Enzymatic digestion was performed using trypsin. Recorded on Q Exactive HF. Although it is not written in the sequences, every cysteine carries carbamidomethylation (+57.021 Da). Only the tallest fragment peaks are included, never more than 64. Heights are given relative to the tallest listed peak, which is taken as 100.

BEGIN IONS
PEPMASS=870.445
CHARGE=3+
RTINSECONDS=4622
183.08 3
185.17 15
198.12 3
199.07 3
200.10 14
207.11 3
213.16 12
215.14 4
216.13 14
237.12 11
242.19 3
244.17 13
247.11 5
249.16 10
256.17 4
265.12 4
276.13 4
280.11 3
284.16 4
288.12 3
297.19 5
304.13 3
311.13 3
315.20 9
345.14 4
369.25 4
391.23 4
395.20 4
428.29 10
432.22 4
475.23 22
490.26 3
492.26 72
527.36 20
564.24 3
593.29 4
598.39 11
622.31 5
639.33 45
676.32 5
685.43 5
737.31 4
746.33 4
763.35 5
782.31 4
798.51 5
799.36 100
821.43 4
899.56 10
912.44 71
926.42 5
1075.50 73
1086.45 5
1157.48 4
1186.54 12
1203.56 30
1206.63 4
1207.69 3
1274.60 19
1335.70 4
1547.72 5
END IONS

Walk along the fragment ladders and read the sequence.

From precursor m/z 870.445 and charge 3+, the neutral mass comes to 2608.313 Da.

y series read C-terminus first; origin at water plus a proton (19.018):
y 395.20: +376.18 = unidentified residues
y 492.26: +97.06 = P
y 639.33: +147.07 = F
y 799.36: +160.03 = C(+57.02)
y 912.44: +113.08 = L/I
y 1075.50: +163.06 = Y
y 1203.56: +128.06 = Q
y 1274.60: +71.04 = A
The last y ion falls 1334.72 short of MH+, which corresponds to unidentified residues

b series from the N-terminal end, starting value H+ (1.007):
b2 216.13: +215.12 = a gap that fits K + S (order open)
b3 315.20: +99.07 = V
b4 428.29: +113.09 = L/I
b5 527.36: +99.07 = V
b6 598.39: +71.03 = A
b7 685.43: +87.04 = S
b8 798.51: +113.08 = L/I
b9 899.56: +101.05 = T

Joining the ladders at b 899.56 and y 1274.60: 436.17 = unidentified residues

Together the steps give (215.12 Da)VLVASLT(436.17 Da)AQYLCFP(376.18 Da), with each open stretch written as its mass. Mass does not tell L from I, so L stands for either.

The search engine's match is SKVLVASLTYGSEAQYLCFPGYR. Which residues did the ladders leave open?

SK accounts for the 215.12 gap (calc. 215.127).
YGSE accounts for the 436.17 gap (calc. 436.159).
GYR accounts for the 376.18 gap (calc. 376.186).
Total: 2608.300 Da calculated, 2608.313 Da from the precursor.

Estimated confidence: 90%
Ions assigned: [(395.20, "y3"), (492.26, "y4"), (639.33, "y5"), (799.36, "y6"), (912.44, "y7"), (1075.50, "y8"), (1203.56, "y9"), (1274.60, "y10"), (1547.72, "y13"), (216.13, "b2"), (315.20, "b3"), (428.29, "b4"), (527.36, "b5"), (598.39, "b6"), (685.43, "b7"), (798.51, "b8"), (899.56, "b9"), (1335.70, "b13"), (475.23, "y4-NH3"), (622.31, "y5-NH3"), (1186.54, "y9-NH3"), (198.12, "b2-H2O"), (297.19, "b3-H2O"), (200.10, "int(AQ)"), (215.14, "int(LT)"), (237.12, "int(TY-CO)"), (247.11, "int(TY-H2O)"), (265.12, "int(TY)"), (288.12, "int(SEA)"), (345.14, "int(GSEA)")]
Probable second peptide in the scan: VIYADGEYTMFYACYSGETNQK (3+), giving b2 213.16, y4 490.26, y6 676.32, y7 763.35, y8 926.42, y9 1086.45